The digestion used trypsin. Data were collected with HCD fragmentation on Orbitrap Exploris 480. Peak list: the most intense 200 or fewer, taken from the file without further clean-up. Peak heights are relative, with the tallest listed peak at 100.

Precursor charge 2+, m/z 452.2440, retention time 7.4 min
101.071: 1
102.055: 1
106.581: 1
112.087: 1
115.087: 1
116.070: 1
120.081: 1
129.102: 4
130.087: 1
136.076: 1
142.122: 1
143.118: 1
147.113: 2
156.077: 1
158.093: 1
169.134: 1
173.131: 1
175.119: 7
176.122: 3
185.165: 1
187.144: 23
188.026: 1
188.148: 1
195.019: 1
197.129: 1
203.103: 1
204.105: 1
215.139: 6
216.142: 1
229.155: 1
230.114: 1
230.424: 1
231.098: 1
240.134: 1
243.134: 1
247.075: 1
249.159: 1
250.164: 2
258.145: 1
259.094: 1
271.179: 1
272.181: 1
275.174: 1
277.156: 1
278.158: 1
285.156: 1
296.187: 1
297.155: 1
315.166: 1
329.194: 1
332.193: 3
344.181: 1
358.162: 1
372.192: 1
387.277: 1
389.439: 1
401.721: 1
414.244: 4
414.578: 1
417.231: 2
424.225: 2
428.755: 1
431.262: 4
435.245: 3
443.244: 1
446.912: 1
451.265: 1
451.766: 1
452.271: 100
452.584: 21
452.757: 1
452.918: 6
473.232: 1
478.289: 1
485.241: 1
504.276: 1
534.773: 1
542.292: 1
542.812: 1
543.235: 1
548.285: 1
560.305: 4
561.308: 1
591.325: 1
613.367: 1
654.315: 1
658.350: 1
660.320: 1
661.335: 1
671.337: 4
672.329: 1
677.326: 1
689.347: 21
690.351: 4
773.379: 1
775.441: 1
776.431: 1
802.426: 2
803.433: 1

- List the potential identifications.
  TLEEVGQK (secure, 99%)

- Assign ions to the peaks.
  101.07 -> immonium Q, 102.06 -> immonium E, 129.10 -> y1-H2O, 130.09 -> y1-NH3, 147.11 -> y1, 187.14 -> a2, 188.15 -> a2 M+1, 197.13 -> b2-H2O, 215.14 -> b2, 216.14 -> b2 M+1, 231.10 -> internal-EE-CO, 243.13 -> internal-LE, 258.15 -> y2-NH3, 259.09 -> internal-EE, 275.17 -> y2, 285.16 -> internal-VGQ, 315.17 -> y3-NH3, 332.19 -> y3, 344.18 -> b3, 358.16 -> internal-EEV, 401.72 -> y7++, 431.26 -> y4, 443.24 -> p-H2O++, 473.23 -> b4, 542.29 -> y5-H2O, 560.31 -> y5, 561.31 -> y5 M+1, 671.34 -> y6-H2O, 672.33 -> y6-NH3, 689.35 -> y6, 690.35 -> y6 M+1, 802.43 -> y7, 803.43 -> y7 M+1

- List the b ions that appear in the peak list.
  b2, b3 and b4.